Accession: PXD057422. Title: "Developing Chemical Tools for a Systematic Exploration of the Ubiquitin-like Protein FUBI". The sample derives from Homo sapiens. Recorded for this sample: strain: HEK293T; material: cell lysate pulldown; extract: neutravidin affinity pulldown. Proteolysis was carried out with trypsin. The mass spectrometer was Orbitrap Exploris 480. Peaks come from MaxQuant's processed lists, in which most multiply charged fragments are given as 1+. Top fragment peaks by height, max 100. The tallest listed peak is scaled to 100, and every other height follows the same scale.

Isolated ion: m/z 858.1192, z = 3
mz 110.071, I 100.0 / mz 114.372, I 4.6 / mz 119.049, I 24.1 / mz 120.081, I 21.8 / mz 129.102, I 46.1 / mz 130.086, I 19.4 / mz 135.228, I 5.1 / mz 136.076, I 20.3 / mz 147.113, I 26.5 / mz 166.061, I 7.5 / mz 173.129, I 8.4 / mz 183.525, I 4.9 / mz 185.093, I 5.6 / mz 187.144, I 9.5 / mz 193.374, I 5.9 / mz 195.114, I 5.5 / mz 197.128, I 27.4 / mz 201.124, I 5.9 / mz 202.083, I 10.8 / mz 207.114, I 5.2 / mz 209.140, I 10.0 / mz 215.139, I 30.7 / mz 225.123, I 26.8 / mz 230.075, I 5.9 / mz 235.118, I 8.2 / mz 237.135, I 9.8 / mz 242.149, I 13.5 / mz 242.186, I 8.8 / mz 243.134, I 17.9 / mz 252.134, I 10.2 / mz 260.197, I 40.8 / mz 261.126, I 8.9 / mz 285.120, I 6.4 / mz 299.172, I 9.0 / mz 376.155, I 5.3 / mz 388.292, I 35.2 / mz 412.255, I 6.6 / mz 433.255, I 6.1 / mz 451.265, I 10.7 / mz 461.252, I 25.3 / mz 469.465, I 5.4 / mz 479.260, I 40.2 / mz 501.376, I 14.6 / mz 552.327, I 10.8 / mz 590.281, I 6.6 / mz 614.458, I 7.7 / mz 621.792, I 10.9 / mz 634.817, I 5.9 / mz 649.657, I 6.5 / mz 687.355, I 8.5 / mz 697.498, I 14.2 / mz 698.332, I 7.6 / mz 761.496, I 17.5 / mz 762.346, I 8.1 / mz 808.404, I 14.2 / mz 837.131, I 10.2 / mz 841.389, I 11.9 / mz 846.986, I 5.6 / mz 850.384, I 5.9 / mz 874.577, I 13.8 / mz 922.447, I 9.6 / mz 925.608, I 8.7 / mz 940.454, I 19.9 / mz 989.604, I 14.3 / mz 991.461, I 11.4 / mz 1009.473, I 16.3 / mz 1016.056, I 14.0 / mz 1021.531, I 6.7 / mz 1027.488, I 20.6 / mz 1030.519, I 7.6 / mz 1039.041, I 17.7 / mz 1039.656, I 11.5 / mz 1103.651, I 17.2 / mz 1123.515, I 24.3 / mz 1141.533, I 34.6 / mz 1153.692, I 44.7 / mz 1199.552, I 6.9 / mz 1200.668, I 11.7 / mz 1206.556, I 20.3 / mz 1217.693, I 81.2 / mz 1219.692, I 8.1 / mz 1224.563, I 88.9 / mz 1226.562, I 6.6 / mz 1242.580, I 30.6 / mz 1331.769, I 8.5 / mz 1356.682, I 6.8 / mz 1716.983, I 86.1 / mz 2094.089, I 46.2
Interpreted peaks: 147.11 = y1 +K, 260.20 = y2 +L, 388.29 = y3 +K, 501.38 = y4 +I, 614.46 = y5 +L, 761.50 = y6 +M[Oxidation], 874.58 = y7 +I, 989.60 = y8 +D, 1103.65 = y9 +N, 552.33 = y9^2, 1217.69 = y10 +N, 2094.09 = y18, 243.13 = b2 +[Acetyl]-SI, 479.26 = b4 +VH, 940.45 = b8, 1027.49 = b9 +S, 1141.53 = b10 +N, 1242.58 = b11 +T, 621.79 = b11^2, 129.10 = y1-H2O, 130.09 = y1-NH3, 242.19 = y2-H2O, 697.50 = y6-CH4SO, 925.61 = y8-CH4SO, 1039.66 = y9-CH4SO, 1153.69 = y10-CH4SO, 1200.67 = y10-NH3, 1039.04 = y18-NH3^2, 225.12 = b2-H2O, 461.25 = b4-H2O, 808.40 = b7-H2O, 922.45 = b8-H2O, 1009.47 = b9-H2O, 1123.52 = b10-H2O, 1224.56 = b11-H2O, 215.14 = a2, 451.27 = a4, 185.09 = int(PS), 202.08 = int(NS), 209.14 = int(VH-CO), 230.08 = int(ND), 235.12 = int(HP), 237.14 = int(VH), 261.13 = int(IM[Oxidation]), 376.16 = int(DIM[Oxidation]), 110.07 = imm H, 136.08 = imm Y
Match: [Acetyl]-SIVHPSYNSNTLNNDIM[Oxidation]LIKLK
Confidence: fairly high, 85%
Formula: C113H186N30O36S | Mass error: -0.4 ppm | Backbone bonds with an ion: 16 of 21 | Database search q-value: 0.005 | Protein: Serine protease 1 (PRSS1, P00760) | Measured neutral mass: 2571.336 Da | Order not shown by the fragments: S1-I2, V3-H4, P5-N8